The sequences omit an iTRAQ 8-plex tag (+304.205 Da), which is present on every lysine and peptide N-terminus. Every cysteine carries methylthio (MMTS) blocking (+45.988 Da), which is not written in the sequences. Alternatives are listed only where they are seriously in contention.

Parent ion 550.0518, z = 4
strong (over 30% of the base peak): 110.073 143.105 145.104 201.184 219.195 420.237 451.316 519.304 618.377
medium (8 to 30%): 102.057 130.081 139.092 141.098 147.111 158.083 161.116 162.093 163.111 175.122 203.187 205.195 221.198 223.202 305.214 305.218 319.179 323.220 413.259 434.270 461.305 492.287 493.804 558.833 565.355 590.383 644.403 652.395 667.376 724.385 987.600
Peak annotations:
451.316: y(1)
565.355: y(2)
652.395: y(3)
461.305: b(1)
493.804: b(6)++
644.403: b(3)-NH3
ID: RISPVEESEDVSNK
P(correct): 0.90
Modified residues: only the fixed ones; Precursor error: -3.0 ppm; Intensity explained: 16%; From protein: Syndecan-4 (SDC4, P31431); Position in protein: 115-128; Protein's organism: Homo sapiens

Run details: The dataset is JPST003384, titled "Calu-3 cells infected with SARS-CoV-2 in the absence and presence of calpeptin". Sampled organism(s): Homo sapiens. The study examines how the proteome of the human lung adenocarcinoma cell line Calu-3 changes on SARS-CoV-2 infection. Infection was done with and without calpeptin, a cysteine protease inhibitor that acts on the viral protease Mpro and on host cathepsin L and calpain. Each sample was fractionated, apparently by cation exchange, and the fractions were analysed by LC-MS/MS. Sample details: strain: Calu-3; material: cells. Peptides were generated by digestion with trypsin. The data come from TripleTOF 5600.